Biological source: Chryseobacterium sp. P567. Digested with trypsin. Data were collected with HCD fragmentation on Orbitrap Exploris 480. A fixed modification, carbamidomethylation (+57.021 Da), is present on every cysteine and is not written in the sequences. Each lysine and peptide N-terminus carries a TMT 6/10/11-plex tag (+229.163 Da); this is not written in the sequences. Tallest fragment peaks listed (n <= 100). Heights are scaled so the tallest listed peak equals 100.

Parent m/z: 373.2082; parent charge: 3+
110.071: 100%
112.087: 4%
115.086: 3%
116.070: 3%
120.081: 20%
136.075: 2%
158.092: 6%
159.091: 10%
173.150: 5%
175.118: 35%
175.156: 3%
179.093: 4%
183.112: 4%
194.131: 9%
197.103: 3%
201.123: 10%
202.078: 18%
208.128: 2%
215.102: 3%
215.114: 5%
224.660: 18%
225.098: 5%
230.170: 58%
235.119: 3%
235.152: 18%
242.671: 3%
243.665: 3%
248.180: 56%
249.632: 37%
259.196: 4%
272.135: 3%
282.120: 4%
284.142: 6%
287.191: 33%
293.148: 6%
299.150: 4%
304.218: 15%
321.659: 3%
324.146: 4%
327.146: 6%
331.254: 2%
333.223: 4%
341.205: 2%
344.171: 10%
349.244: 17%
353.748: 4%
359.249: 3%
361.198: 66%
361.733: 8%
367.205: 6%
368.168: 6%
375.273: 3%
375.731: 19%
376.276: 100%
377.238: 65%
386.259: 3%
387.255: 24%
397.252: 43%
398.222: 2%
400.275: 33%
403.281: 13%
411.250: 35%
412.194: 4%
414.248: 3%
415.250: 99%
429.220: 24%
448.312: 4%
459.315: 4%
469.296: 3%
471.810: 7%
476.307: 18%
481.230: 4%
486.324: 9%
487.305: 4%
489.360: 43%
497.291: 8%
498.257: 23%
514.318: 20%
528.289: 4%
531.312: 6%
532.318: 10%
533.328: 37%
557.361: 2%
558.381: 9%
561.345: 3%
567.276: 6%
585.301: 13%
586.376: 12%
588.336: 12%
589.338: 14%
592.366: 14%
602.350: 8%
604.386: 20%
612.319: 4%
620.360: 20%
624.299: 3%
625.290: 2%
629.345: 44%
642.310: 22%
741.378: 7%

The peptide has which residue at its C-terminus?
The residue is arginine (R).

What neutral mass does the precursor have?
Multiplying (m/z − 1.00728) by 3 gives a neutral mass of 1116.603 Da.

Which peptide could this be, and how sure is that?
FVGSHWR
Certainty: 99%

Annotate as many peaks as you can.
175.12 = y1+; 361.20 = y2+; 498.26 = y3+; 249.63 = y3++; 293.15 = y4++; 642.31 = y5+; 321.66 = y5++; 741.38 = y6+; 377.24 = b1+; 476.31 = b2+; 533.33 = b3+; 620.36 = b4+; 158.09 = y1-NH3+; 344.17 = y2-NH3+; 481.23 = y3-NH3+; 567.28 = y4-H2O+; 284.14 = y4-H2O++; 624.30 = y5-H2O+; 625.29 = y5-NH3+; 602.35 = b4-H2O+; 349.24 = a1+; 448.31 = a2+; 592.37 = a4+; 367.21 = precursor-H2O+++; 282.12 = int. GSH; 110.07 = imm(H); 112.09 = imm(R-NH3); 120.08 = imm(F); 159.09 = imm(W); 230.17 = cleaved tag